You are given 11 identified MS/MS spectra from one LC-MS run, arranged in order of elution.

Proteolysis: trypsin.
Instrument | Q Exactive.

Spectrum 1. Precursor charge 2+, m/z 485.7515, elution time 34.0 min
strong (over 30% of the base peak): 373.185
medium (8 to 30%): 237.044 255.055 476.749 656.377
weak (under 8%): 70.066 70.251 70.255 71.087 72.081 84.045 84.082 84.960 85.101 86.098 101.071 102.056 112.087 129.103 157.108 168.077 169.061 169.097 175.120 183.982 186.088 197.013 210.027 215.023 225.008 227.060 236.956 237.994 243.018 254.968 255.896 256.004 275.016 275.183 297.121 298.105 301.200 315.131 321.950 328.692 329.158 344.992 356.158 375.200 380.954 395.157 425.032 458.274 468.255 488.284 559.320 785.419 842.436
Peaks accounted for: 70.066 -> immonium P; 84.045 -> immonium E-H2O; 86.098 -> immonium L/I; 101.071 -> a1; 102.056 -> immonium E; 112.087 -> immonium R-NH3; 157.108 -> y1-H2O; 168.077 -> b2-H2O; 169.061 -> b2-NH3; 175.120 -> y1; 186.088 -> b2; 297.121 -> b3-H2O; 298.105 -> b3-NH3; 315.131 -> b3; 328.692 -> y6²⁺; 375.200 -> y3; 395.157 -> b4-NH3; 476.749 -> p-H2O²⁺; 488.284 -> y4; 559.320 -> y5; 656.377 -> y6; 785.419 -> y7; 842.436 -> y8
Leading candidate: QGEPALAER, probability 99%
Calculated mass: 969.4880 Da
Bond coverage: 7 of 8
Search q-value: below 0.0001

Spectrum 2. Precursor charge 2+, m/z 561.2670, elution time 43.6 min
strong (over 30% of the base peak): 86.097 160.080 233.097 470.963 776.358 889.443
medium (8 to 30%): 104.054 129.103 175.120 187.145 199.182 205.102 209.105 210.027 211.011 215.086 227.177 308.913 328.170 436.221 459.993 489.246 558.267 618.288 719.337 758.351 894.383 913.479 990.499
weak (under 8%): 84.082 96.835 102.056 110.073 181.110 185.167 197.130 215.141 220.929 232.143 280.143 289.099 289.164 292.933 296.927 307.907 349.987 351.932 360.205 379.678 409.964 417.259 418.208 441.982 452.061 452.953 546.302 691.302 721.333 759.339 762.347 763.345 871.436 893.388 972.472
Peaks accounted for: 86.097 -> immonium L/I; 102.056 -> immonium E; 104.054 -> immonium M; 175.120 -> y1; 187.145 -> int TI-CO; 197.130 -> int TI-H2O; 205.102 -> a2; 215.086 -> b2-H2O; 215.141 -> int TI; 233.097 -> b2; 289.164 -> y2; 328.170 -> b3-H2O; 360.205 -> y3; 379.678 -> y7-H2O²⁺; 436.221 -> y8-H2O²⁺; 489.246 -> y4; 618.288 -> y5; 719.337 -> y6; 758.351 -> y7-H2O; 759.339 -> y7-NH3; 776.358 -> y7; 871.436 -> y8-H2O; 889.443 -> y8; 972.472 -> y9-H2O; 990.499 -> y9
Leading candidate: MTIGTEEANR, probability 99%
Calculated mass: 1120.5183 Da
Bond coverage: 9 of 9
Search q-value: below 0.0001

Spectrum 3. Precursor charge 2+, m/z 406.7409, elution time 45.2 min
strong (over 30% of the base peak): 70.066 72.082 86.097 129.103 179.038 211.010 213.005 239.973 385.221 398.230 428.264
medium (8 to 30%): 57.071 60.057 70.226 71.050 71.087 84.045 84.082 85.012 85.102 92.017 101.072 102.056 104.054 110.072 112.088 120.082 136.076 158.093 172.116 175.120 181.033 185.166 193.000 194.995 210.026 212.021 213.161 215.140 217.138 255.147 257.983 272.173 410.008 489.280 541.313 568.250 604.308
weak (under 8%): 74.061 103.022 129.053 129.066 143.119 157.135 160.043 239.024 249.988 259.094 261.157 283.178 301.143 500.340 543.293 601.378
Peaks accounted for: 70.066 -> immonium P; 72.082 -> immonium V; 86.097 -> immonium L/I; 112.088 -> immonium R-NH3; 158.093 -> y1-NH3; 175.120 -> y1; 255.147 -> y2-NH3; 272.173 -> y2; 385.221 -> b3; 398.230 -> p-NH3²⁺; 428.264 -> y4; 541.313 -> b5; 543.293 -> y5
Leading candidate: RIDVGPR, probability 95%
Calculated mass: 811.4664 Da
Bond coverage: 4 of 6
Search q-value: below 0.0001

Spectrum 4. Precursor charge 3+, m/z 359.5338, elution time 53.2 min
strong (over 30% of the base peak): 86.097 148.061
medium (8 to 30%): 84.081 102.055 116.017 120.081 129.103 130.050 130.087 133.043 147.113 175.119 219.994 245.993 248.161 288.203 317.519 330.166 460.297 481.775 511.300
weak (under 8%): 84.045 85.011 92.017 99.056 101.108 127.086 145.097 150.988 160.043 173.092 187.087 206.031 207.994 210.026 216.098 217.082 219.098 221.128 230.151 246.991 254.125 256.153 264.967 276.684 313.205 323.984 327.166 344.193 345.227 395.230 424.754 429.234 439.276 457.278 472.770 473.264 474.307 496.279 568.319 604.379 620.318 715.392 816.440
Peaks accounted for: 84.081 -> immonium K-NH3; 86.097 -> immonium L/I; 101.108 -> a1; 133.043 -> immonium C(cam); 175.119 -> y1; 230.151 -> b2; 288.203 -> y2; 327.166 -> b3-NH3; 344.193 -> b3; 457.278 -> b4; 620.318 -> y5; 715.392 -> y6-H2O
Leading candidate: KTNLC[Carbamidomethyl]TAIR, probability 99%
Calculated mass: 1075.5808 Da
Bond coverage: 5 of 8
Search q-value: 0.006

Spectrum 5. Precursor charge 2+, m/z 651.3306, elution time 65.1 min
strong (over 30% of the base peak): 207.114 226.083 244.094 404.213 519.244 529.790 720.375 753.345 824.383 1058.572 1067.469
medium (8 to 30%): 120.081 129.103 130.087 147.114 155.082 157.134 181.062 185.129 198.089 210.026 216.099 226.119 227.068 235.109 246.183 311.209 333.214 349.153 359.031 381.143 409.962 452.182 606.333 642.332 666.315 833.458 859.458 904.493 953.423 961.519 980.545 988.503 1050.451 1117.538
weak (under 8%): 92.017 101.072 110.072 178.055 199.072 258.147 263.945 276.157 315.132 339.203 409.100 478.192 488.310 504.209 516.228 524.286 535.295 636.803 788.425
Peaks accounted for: 101.072 -> a1; 129.103 -> y1-H2O; 130.087 -> y1-NH3; 147.114 -> y1; 216.099 -> a2; 226.083 -> b2-H2O; 226.119 -> int PGA; 227.068 -> b2-NH3; 244.094 -> b2; 246.183 -> y2; 258.147 -> int ASV; 333.214 -> y3; 339.203 -> int PGAI; 381.143 -> b4-NH3; 452.182 -> b5-NH3; 524.286 -> int PGAINA; 529.790 -> y11²⁺; 535.295 -> y5; 606.333 -> y6; 642.332 -> p-H2O²⁺; 720.375 -> y7; 833.458 -> y8; 904.493 -> y9; 961.519 -> y10; 1058.572 -> y11
Leading candidate: QDPGAINAMASVK, probability 99%
Calculated mass: 1300.6445 Da
Bond coverage: 10 of 12
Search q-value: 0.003

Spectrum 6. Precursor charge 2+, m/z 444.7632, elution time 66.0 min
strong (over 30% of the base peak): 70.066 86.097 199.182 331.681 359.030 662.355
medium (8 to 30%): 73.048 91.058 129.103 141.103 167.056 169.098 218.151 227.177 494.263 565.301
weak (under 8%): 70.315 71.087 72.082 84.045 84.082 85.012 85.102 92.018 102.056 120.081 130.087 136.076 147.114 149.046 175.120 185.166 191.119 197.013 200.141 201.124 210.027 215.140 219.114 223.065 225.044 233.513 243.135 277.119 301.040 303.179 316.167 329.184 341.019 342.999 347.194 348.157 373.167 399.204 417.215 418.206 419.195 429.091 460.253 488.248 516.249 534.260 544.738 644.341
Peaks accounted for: 70.066 -> immonium P; 84.045 -> immonium E-H2O; 84.082 -> immonium K-NH3; 86.097 -> immonium L/I; 102.056 -> immonium E; 120.081 -> immonium F; 129.103 -> y1-H2O; 130.087 -> y1-NH3; 141.103 -> int PA-CO; 147.114 -> y1; 169.098 -> int PA; 191.119 -> int AF-CO; 199.182 -> a2; 200.141 -> y2-H2O; 201.124 -> y2-NH3; 218.151 -> y2; 219.114 -> int AF; 227.177 -> b2; 277.119 -> int FE; 316.167 -> int PAF; 329.184 -> y3-H2O; 331.681 -> y6²⁺; 347.194 -> y3; 348.157 -> int AFE; 419.195 -> int AFEA; 494.263 -> y4; 516.249 -> int PAFEA; 565.301 -> y5; 644.341 -> y6-H2O; 662.355 -> y6
Leading candidate: LIPAFEAK, probability 90%; or IIPAFEAK, probability 10%
Calculated mass: 887.5117 Da
Bond coverage: 6 of 7
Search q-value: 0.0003

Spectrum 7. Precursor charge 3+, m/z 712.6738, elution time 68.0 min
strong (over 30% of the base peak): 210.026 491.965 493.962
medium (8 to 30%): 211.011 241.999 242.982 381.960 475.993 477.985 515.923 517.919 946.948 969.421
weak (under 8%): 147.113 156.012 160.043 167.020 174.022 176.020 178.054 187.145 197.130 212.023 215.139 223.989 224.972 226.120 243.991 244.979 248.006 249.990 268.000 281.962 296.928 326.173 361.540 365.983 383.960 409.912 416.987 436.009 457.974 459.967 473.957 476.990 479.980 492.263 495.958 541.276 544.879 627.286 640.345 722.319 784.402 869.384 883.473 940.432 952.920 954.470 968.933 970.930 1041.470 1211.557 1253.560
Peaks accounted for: 147.113 -> y1; 226.120 -> b3-H2O; 492.263 -> y4; 627.286 -> y11²⁺; 722.319 -> y6; 784.402 -> b8; 869.384 -> y7; 883.473 -> b9; 940.432 -> y8; 946.948 -> y17²⁺; 1041.470 -> y9; 1253.560 -> y11
Leading candidate: GSVPARTDVPDTAFDDC[Carbamidomethyl]GKK, probability 90%
Calculated mass: 2134.9953 Da
Bond coverage: 9 of 19
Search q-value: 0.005

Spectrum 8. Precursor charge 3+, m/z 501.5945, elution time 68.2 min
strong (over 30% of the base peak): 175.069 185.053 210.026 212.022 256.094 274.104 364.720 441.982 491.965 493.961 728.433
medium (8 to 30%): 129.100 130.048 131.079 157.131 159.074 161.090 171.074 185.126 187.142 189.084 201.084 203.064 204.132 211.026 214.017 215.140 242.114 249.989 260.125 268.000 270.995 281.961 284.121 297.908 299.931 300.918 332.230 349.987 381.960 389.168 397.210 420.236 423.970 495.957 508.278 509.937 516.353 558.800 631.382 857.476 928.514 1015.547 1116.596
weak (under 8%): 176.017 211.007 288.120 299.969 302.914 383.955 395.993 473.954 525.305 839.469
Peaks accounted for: 215.140 -> int LT; 242.114 -> int TSA-H2O; 256.094 -> b3-H2O; 260.125 -> int TSA; 274.104 -> b3; 288.120 -> int SAE; 332.230 -> y3; 364.720 -> y7²⁺; 389.168 -> int TSAE; 397.210 -> int PDAL; 420.236 -> y8-H2O²⁺; 508.278 -> y10²⁺; 516.353 -> y5; 525.305 -> int PDALK; 558.800 -> y11²⁺; 631.382 -> y6; 728.433 -> y7; 839.469 -> y8-H2O; 857.476 -> y8; 928.514 -> y9; 1015.547 -> y10; 1116.596 -> y11
Leading candidate: DSALTSAEPDALKGK, probability 99%
Calculated mass: 1501.7624 Da
Bond coverage: 9 of 14
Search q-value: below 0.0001

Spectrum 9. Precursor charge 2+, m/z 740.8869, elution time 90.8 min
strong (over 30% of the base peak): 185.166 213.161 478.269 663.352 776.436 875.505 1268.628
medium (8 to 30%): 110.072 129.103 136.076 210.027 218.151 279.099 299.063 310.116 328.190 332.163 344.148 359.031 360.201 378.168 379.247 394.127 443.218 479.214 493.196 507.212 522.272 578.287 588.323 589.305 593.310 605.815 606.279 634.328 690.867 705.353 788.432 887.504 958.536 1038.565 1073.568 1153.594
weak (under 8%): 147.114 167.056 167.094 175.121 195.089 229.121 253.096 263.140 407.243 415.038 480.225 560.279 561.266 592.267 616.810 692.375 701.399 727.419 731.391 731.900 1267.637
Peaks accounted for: 129.103 -> y1-H2O; 136.076 -> immonium Y; 147.114 -> y1; 185.166 -> a2; 213.161 -> b2; 218.151 -> y2; 229.121 -> int LD; 263.140 -> int YV; 279.099 -> int DY; 328.190 -> b3; 332.163 -> int PYA; 344.148 -> int LDD; 378.168 -> int DYV; 394.127 -> int DDY; 443.218 -> b4; 478.269 -> y4; 493.196 -> int DDYV; 507.212 -> int LDDY; 578.287 -> a5; 589.305 -> y5-NH3; 606.279 -> b5; 663.352 -> y6; 705.353 -> b6; 776.436 -> y7; 875.505 -> y8; 1038.565 -> y9; 1153.594 -> y10; 1268.628 -> y11
Leading candidate: VLDDYVIGQPYAK, probability 99%
Calculated mass: 1479.7609 Da
Bond coverage: 9 of 12
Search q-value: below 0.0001
Probably mixed in: VLGHDAVSILDGGAR/2 at m/z 740.40, with 175.121 -> y1; 360.201 -> y4; 407.243 -> b4; 522.272 -> b5; 593.310 -> b6; 692.375 -> b7; 701.399 -> y7; 788.432 -> y8; 887.504 -> y9; 958.536 -> y10; 1073.568 -> y11

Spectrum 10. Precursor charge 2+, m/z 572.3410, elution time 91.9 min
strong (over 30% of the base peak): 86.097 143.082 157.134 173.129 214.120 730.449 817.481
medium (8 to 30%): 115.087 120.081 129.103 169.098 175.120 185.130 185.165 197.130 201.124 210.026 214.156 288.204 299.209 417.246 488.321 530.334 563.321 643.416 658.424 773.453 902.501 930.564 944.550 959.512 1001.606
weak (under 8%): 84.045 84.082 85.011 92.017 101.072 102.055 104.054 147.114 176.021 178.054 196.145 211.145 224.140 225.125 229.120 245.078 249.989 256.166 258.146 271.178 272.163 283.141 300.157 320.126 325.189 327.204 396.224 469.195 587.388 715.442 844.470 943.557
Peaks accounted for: 84.045 -> immonium E-H2O; 86.097 -> immonium L/I; 102.055 -> immonium E; 115.087 -> a2; 143.082 -> b2; 157.134 -> int AL-CO; 173.129 -> int LS-CO; 175.120 -> y1; 185.130 -> int AL; 201.124 -> int LS; 214.120 -> b3; 256.166 -> int AAL; 271.178 -> y2-NH3; 272.163 -> int ALS; 288.204 -> y2; 299.209 -> a4; 327.204 -> b4; 396.224 -> b5-H2O; 417.246 -> y3; 530.334 -> y4; 643.416 -> y5; 730.449 -> y6; 817.481 -> y7; 930.564 -> y8; 1001.606 -> y9
Leading candidate: AAALSSIIEIR, probability 99%
Calculated mass: 1142.6659 Da
Bond coverage: 9 of 10
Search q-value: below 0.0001

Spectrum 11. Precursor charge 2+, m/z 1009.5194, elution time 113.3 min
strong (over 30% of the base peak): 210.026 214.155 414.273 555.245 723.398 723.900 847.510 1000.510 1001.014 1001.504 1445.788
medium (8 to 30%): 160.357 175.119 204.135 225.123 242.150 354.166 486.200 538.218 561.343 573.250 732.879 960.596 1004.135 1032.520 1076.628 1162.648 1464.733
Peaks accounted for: 204.135 -> y2; 214.155 -> a2; 225.123 -> b2-NH3; 242.150 -> b2; 354.166 -> b3-NH3; 414.273 -> y4; 486.200 -> int SDPW; 555.245 -> b5-H2O; 561.343 -> y5; 573.250 -> b5; 723.398 -> y13²⁺; 723.900 -> y13²⁺ 13C; 847.510 -> y8; 960.596 -> y9; 1000.510 -> p-H2O²⁺; 1001.014 -> p-NH3²⁺; 1162.648 -> y11; 1445.788 -> y13
Leading candidate: QLESDPWSDIGTKFPIGK, probability 90%
Calculated mass: 2017.0157 Da
Bond coverage: 8 of 17
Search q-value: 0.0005